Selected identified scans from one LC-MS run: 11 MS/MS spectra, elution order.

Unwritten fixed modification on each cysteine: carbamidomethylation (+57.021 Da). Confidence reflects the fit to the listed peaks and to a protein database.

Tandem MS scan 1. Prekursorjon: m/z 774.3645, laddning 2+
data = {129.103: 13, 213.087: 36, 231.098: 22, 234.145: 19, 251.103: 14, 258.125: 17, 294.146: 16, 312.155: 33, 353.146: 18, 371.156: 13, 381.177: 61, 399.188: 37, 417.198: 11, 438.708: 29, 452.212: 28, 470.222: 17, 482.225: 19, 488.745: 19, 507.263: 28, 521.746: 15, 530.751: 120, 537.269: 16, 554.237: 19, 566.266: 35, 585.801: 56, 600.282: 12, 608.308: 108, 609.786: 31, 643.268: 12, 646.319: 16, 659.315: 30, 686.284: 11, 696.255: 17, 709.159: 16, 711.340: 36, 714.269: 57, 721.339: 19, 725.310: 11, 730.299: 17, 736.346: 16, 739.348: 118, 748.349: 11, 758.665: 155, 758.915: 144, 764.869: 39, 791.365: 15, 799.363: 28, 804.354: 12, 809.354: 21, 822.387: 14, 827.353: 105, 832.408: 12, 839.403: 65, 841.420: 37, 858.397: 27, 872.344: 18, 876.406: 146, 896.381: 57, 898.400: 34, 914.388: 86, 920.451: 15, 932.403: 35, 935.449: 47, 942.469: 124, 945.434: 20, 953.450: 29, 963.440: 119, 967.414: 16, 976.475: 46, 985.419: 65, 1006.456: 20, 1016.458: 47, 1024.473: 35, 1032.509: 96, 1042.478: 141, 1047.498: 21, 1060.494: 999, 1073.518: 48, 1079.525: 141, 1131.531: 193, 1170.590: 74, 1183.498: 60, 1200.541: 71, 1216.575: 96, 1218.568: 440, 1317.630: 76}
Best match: ETVSAPSHMTCLSK
Est. probability: 0.99
Peak assignments: 129.103: y1-H2O | 213.087: b2-H2O | 231.098: b2 | 234.145: y2 | 312.155: b3-H2O | 399.188: b4-H2O | 417.198: b4 | 438.708: y7++ | 470.222: b5-H2O | 482.225: y8++ | 507.263: y4 | 521.746: y9-H2O++ | 530.751: y9++ | 554.237: internal PSHMT | 566.266: y10++ | 608.308: y5 | 609.786: y11++ | 659.315: y12++ | 714.269: internal PSHMTC | 721.339: y6-H2O | 739.348: y6 | 791.365: b8-H2O | 858.397: y7-H2O | 876.406: y7 | 945.434: y8-H2O | 963.440: y8 | 1042.478: y9-H2O | 1060.494: y9 | 1131.531: y10 | 1183.498: b11-H2O | 1218.568: y11 | 1317.630: y12

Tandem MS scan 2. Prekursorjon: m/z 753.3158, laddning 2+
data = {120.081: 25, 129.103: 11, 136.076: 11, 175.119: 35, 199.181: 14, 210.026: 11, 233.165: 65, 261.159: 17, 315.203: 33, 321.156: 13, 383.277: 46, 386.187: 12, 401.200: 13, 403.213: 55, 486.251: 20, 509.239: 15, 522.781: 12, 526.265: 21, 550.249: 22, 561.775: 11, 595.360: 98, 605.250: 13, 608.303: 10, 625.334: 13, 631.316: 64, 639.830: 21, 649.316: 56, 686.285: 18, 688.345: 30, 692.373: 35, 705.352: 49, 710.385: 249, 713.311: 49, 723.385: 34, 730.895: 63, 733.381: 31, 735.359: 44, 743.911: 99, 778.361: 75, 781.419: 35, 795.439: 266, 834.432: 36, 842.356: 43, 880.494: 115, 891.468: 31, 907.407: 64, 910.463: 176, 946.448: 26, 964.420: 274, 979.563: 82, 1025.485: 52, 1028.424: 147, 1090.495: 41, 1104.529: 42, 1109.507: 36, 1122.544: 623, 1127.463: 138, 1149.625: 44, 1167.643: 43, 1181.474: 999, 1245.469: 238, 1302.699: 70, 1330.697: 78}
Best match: FIGCGEEYM(ox)PMR
Est. probability: 0.90
Peak assignments: 120.081: imm(F) | 136.076: imm(Y) | 175.119: y1 | 233.165: a2 | 261.159: b2 | 386.187: y3-NH3 | 403.213: y3 | 486.251: y4-CH4SO | 550.249: y4 | 649.316: y5-CH4SO | 713.311: y5 | 778.361: y6-CH4SO | 842.356: y6 | 964.420: y8-CH4SO | 1028.424: y8 | 1181.474: y10-CH4SO | 1245.469: y10
Probably co-isolated: LLRPDDAVVSTYR (2+), giving 383.277: b3 | 526.265: y4 | 595.360: b5 | 625.334: y5 | 710.385: b6 | 781.419: b7 | 795.439: y7 | 880.494: b8 | 910.463: y8 | 979.563: b9 | 1025.485: y9 | 1122.544: y10 | 1167.643: b11 | 1330.697: b12

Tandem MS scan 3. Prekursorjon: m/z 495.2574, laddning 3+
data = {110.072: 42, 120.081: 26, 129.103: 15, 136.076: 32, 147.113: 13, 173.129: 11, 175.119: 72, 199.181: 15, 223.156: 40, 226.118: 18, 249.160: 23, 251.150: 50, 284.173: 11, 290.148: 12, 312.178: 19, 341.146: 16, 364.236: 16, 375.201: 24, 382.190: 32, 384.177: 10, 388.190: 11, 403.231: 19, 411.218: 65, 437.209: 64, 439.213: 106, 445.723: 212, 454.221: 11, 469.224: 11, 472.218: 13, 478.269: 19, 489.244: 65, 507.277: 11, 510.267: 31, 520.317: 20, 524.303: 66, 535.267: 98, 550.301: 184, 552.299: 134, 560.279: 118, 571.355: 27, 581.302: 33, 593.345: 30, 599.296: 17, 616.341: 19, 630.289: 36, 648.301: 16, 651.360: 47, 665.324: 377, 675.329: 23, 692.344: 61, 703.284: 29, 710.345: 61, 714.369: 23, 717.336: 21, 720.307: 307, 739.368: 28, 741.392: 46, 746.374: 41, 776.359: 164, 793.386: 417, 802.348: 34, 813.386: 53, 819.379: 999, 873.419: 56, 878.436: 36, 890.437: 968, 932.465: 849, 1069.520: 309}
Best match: IGMLHIVCANAER
Est. probability: 0.99
Peak assignments: 110.072: imm(H) | 175.119: y1 | 223.156: internal LH-CO | 251.150: internal LH | 364.236: internal LHI | 375.201: y3 | 382.190: internal MLH | 439.213: internal GMLH | 472.218: y4-NH3 | 489.244: y4 | 524.303: a5 | 535.267: y9++ | 552.299: b5 | 560.279: y5 | 703.284: y6-NH3 | 720.307: y6 | 802.348: y7-NH3 | 819.379: y7 | 932.465: y8 | 1069.520: y9

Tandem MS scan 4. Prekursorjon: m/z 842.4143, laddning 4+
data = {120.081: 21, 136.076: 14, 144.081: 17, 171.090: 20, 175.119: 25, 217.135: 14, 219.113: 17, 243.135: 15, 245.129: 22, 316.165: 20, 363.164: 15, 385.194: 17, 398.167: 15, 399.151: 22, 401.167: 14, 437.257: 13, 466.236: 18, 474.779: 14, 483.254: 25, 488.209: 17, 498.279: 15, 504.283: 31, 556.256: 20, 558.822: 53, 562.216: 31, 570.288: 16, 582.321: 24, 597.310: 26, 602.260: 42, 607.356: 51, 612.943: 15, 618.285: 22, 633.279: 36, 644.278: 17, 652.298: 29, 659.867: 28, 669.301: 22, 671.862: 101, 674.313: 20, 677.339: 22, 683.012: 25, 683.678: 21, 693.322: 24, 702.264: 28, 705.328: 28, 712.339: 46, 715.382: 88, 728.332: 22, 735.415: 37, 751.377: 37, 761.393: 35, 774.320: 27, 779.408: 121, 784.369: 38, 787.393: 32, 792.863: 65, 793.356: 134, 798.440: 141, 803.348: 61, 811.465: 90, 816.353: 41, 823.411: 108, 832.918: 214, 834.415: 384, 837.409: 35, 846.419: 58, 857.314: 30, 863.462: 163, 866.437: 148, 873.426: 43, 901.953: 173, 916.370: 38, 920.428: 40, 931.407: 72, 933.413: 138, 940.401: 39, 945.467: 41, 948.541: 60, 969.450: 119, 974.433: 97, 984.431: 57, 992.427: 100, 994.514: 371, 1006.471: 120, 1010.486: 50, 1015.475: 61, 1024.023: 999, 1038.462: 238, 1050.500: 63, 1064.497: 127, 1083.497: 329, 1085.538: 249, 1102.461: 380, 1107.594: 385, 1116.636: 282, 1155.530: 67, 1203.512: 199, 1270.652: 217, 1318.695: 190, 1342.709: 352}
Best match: LDGDSSSSSGVQTVPFASSGASPEPAHSILSVHR
Est. probability: 0.90
Peak assignments: 120.081: imm(F) | 175.119: y1 | 316.165: internal PFA | 401.167: b4 | 474.779: y8++ | 498.279: y4 | 558.822: y10++ | 671.862: y12++ | 683.012: y20+++ | 715.382: y13++ | 779.408: y15++ | 811.465: y7 | 866.437: y17++ | 901.953: y18++ | 948.541: y8 | 992.427: b11 | 1024.023: y20++ | 1102.461: b12-H2O | 1116.636: y10 | 1203.512: b13-H2O | 1342.709: y12

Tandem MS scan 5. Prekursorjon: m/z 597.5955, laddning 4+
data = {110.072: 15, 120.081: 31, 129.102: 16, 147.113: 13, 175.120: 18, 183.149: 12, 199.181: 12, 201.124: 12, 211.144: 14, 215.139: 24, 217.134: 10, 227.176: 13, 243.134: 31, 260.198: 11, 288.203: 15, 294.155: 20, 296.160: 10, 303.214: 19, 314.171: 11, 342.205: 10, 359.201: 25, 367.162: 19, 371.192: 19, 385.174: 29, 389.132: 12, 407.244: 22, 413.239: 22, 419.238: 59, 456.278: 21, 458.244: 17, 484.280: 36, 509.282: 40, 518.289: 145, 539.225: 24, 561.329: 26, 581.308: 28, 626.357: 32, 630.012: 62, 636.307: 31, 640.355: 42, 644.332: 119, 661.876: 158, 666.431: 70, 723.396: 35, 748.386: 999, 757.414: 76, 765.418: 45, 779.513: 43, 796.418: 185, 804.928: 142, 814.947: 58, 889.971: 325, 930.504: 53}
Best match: REGLQRPPTPFTDLLGHVLLK
Est. probability: 0.90
Peak assignments: 110.072: imm(H) | 120.081: imm(F) | 129.102: y1-H2O | 147.113: y1 | 199.181: internal LL-CO | 227.176: internal LL | 260.198: y2 | 294.155: internal GHV | 296.160: internal PPT | 342.205: internal DLL | 419.238: b7++ | 509.282: b9-H2O++ | 518.289: b9++ | 640.355: b11++ | 666.431: y6 | 723.396: b6-NH3 | 748.386: b13++ | 779.513: y7 | 796.418: b14-NH3++ | 804.928: b14++

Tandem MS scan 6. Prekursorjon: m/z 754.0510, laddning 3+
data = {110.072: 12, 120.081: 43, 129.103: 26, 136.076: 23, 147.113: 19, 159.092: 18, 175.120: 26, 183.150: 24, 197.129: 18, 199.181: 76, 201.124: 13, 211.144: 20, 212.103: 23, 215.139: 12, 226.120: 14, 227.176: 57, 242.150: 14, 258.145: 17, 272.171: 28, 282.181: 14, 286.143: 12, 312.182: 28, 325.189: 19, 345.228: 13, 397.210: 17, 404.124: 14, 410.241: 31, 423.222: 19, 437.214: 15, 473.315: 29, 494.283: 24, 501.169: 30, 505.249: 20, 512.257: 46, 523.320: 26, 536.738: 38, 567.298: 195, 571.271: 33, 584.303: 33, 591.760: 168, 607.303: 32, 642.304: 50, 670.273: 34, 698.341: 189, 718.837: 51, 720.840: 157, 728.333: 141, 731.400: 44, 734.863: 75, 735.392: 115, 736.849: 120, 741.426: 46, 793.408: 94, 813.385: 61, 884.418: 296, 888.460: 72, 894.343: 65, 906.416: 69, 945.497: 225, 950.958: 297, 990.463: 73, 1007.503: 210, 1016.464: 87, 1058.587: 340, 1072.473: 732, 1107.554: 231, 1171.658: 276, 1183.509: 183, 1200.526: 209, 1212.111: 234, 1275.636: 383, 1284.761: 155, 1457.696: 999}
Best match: ECQTM(ox)NPVILLDEIDKLGR
Est. probability: 0.90
Peak assignments: 175.120: y1 | 345.228: y3 | 473.315: y4 | 501.169: b4-H2O | 945.497: y8 | 1058.587: y9 | 1171.658: y10 | 1284.761: y11

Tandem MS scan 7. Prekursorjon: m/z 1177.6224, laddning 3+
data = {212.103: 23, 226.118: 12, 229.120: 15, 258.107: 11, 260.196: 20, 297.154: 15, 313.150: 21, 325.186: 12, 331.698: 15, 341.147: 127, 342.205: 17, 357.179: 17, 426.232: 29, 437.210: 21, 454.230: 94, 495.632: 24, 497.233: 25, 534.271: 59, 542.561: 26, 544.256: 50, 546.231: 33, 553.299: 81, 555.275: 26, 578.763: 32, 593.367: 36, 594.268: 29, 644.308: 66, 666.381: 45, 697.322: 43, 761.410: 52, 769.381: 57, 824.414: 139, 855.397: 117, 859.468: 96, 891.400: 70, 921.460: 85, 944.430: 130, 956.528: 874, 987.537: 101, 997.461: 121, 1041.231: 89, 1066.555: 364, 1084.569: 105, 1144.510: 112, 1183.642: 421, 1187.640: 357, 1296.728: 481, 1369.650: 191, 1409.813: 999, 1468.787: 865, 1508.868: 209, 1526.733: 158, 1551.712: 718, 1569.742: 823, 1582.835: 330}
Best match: EAPAGASFFHEPNLTPNELVILVQPHEAVYLK
Est. probability: 0.90
Peak assignments: 212.103: internal PN | 226.118: internal QP | 260.196: y2 | 297.154: internal APAG | 313.150: internal TPN | 325.186: internal PNL | 341.147: internal EPN | 426.232: internal PNLT | 437.210: internal HEAV | 454.230: internal EPNL | 497.233: b6 | 534.271: y9-NH3++ | 553.299: internal PNELV | 593.367: y5 | 666.381: internal PNELVI | 859.468: y7 | 956.528: y8 | 997.461: b10-H2O | 1066.555: y9-H2O | 1084.569: y9 | 1144.510: b11 | 1183.642: y10 | 1296.728: y11 | 1409.813: y12 | 1508.868: y13 | 1551.712: b15-H2O | 1569.742: b15

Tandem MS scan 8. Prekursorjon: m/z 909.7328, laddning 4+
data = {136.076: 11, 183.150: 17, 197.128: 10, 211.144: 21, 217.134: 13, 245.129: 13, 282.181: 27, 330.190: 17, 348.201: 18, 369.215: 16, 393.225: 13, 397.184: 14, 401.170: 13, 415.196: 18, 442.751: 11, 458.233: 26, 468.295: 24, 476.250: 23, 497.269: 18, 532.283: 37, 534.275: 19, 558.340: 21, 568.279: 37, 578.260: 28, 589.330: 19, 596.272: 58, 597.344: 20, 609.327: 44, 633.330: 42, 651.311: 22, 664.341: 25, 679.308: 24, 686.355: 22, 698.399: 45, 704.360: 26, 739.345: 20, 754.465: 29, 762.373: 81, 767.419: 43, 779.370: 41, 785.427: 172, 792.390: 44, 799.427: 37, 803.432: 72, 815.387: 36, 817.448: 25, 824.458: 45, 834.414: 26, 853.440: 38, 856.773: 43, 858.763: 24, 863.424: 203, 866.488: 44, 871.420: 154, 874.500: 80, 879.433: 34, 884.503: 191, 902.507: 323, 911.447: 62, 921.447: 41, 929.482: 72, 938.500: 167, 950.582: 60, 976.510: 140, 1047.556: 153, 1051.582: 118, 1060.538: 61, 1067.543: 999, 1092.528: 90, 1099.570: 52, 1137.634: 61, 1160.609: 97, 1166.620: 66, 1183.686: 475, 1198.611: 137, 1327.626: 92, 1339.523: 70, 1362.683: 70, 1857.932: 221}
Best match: HPLPLASSVPLAPFSTYPSALQYM(ox)LNGAVEHLAK
Est. probability: 0.90
Peak assignments: 136.076: imm(Y) | 282.181: internal PLA | 330.190: b3-H2O | 348.201: b3 | 393.225: b8-H2O++ | 442.751: b9-H2O++ | 468.295: y4 | 476.250: internal ALQY | 497.269: internal PSALQ | 558.340: b5 | 596.272: internal PFSTY | 597.344: y5 | 698.399: b7-H2O | 785.427: b8-H2O | 799.427: b16-H2O++ | 803.432: b8 | 824.458: y8 | 884.503: b9-H2O | 902.507: b9 | 929.482: y17++ | 938.500: y9 | 1051.582: y10 | 1183.686: b12 | 1198.611: y11 | 1857.932: y17

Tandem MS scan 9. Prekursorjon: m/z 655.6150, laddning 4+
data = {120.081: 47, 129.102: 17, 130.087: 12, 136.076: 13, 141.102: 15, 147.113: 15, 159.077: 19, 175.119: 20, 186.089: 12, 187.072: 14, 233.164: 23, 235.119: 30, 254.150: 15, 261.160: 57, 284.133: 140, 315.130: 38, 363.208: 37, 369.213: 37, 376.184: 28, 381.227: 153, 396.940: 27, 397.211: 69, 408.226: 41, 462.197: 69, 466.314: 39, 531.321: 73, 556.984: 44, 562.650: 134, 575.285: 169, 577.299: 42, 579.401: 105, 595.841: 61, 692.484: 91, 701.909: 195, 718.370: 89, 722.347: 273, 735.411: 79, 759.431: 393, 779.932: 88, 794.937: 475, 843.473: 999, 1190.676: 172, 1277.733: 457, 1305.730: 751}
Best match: DAQFIFLVPADLVEGLRPGTVPHK
Est. probability: 0.99
Peak assignments: 120.081: imm(F) | 129.102: y1-H2O | 130.087: y1-NH3 | 147.113: y1 | 159.077: a2 | 187.072: b2 | 233.164: internal FI-CO | 235.119: internal PH | 261.160: internal FI | 315.130: b3 | 381.227: y3 | 397.211: internal PADL | 408.226: internal FIF | 462.197: b4 | 531.321: y10++ | 562.650: y16+++ | 575.285: b5 | 595.841: y11++ | 701.909: y13++ | 722.347: b6 | 735.411: y7 | 759.431: y14++ | 794.937: y15++ | 843.473: y16++ | 1190.676: y11

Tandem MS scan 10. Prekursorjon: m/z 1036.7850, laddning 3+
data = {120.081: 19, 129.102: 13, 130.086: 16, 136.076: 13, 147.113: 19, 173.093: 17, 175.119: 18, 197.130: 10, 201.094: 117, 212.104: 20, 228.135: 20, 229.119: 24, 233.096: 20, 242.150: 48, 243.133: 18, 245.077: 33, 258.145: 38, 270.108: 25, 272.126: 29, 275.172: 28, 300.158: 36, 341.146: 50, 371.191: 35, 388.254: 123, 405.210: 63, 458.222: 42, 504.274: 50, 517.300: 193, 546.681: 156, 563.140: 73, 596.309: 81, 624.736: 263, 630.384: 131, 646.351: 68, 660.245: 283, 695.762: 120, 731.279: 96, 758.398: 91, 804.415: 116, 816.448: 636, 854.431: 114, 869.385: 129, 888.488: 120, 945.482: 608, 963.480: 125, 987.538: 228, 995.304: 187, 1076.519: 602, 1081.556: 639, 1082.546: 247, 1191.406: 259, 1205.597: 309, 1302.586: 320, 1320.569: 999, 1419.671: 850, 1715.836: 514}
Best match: AEMTCDGDDPVGAAAEVVDEMEGEIELQK
Est. probability: 0.90
Peak assignments: 129.102: y1-H2O | 130.086: y1-NH3 | 147.113: y1 | 173.093: a2 | 197.130: internal PV | 228.135: internal VGA | 229.119: internal EV | 233.096: internal MT | 242.150: internal LQ | 243.133: internal EI | 245.077: internal DE | 258.145: y2-NH3 | 272.126: internal AAE | 275.172: y2 | 300.158: internal AEV | 371.191: internal ELQ | 388.254: y3 | 517.300: y4 | 630.384: y5 | 816.448: y7 | 945.482: y8 | 995.304: b9 | 1076.519: y9 | 1302.586: y11-H2O | 1419.671: y12

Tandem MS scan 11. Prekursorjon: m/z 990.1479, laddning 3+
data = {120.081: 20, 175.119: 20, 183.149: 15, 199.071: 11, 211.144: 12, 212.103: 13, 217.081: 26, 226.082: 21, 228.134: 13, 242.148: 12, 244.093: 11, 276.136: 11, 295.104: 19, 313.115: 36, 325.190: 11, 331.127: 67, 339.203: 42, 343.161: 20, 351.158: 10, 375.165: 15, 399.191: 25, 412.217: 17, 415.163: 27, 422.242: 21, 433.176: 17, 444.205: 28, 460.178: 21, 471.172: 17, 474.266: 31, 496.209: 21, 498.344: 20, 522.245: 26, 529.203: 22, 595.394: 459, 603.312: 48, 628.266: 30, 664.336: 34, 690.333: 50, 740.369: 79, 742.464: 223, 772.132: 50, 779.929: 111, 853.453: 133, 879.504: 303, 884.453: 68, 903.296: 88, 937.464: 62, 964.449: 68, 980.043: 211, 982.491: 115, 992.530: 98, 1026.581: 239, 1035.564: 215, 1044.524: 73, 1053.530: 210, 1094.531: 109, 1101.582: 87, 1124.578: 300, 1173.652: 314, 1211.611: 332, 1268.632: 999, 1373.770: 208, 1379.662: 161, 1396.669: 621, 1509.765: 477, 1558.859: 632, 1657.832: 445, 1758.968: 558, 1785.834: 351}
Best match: ENSFSAFAESLEFLQGSAAELHEAVER
Est. probability: 0.90
Peak assignments: 120.081: imm(F) | 175.119: y1 | 199.071: internal ES-H2O | 217.081: internal ES | 226.082: b2-H2O | 242.148: internal LQ | 244.093: b2 | 313.115: b3-H2O | 331.127: b3 | 460.178: b4-H2O | 474.266: y4 | 603.312: y5 | 690.333: y13-NH3++ | 740.369: y6 | 853.453: y7 | 884.453: y16-H2O++ | 982.491: y8 | 1053.530: y9 | 1124.578: y10 | 1211.611: y11 | 1268.632: y12 | 1379.662: y13-NH3 | 1396.669: y13 | 1509.765: y14

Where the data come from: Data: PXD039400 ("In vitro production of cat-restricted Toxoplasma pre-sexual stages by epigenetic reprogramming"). Organisms in this study: Homo sapiens and Toxoplasma gondii RH. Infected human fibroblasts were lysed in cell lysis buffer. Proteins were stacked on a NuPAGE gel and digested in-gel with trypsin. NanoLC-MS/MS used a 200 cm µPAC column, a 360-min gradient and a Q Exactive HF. Sample conditions: strain: RH AP2XII-1 mAID / AP2XI-2 mAID; material: infected human foreskin fibroblast cells; genotype: AP2XII-1 and AP2XI-2 conditional double knockdown (auxin-inducible degron); treatment: indole-3-acetic acid (AP2 depletion); time: 48 h; medium: DMEM with 10% fetal bovine serum. Digestion: trypsin. The data come from Q Exactive HF.